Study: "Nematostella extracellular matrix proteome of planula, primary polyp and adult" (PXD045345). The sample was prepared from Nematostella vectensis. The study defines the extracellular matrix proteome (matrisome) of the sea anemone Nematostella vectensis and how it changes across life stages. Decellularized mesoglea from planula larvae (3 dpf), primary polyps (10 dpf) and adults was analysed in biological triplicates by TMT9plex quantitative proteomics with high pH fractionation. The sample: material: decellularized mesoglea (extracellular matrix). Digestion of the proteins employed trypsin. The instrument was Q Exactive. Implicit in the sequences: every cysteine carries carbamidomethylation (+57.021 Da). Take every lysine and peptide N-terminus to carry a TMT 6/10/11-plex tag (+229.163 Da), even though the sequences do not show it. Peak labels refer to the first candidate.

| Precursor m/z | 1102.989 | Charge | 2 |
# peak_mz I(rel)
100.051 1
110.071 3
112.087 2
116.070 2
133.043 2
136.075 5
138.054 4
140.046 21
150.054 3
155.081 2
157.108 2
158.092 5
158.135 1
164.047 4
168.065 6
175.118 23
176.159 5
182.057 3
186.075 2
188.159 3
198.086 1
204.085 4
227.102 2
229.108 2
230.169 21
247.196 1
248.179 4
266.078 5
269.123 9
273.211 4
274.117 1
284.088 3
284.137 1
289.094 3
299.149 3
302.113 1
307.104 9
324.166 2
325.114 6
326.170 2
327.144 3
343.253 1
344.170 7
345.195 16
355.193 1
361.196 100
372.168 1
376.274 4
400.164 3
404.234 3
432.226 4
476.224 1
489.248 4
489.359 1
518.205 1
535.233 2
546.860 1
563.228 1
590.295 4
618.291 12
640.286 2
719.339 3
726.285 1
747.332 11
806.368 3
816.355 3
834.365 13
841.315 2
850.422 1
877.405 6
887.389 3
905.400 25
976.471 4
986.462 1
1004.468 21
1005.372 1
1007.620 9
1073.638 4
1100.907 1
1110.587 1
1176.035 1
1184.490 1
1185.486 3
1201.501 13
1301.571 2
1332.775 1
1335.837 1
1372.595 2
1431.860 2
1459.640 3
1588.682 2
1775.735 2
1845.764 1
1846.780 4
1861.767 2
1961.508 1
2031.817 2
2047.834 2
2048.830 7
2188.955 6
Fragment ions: 175.118 is y1, 361.196 is y2, 476.224 is y3, 1201.501 is y9, 345.195 is b1, 432.226 is b2, 489.248 is b3, 618.291 is b4, 747.332 is b5, 834.365 is b6, 905.400 is b7, 1004.468 is b8, 157.108 is y1-18, 158.092 is y1-17, 344.170 is y2-17, 816.355 is b6-18, 986.462 is b8-18, 404.234 is a2, 590.295 is a4, 719.339 is a5, 806.368 is a6, 877.405 is a7, 976.471 is a8, 155.081 is int. PG, 269.123 is int. PGN, 274.117 is int. DW-28, 302.113 is int. DW, 355.193 is int. SAVP, 400.164 is int. PGNM, 563.228 is int. PGNMY, 726.285 is int. PGNMYY, 112.087 is R-17 immonium, 136.075 is Y immonium, 230.169 is tag ion
Peptide matches:
- DSGEESAVPGNMYYDWR, probability 99%
Modifications: only the fixed ones; Chemical formula: C93[13C]4H138N23[15N]O33S; Explained intensity: 63%; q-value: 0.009; From protein: Uncharacterized protein (NEMVEDRAFT_v1g213955, A7SL33); Residues: 42-58; Measured neutral mass: 2203.963 Da; Stretches of unproven order: P9-Y14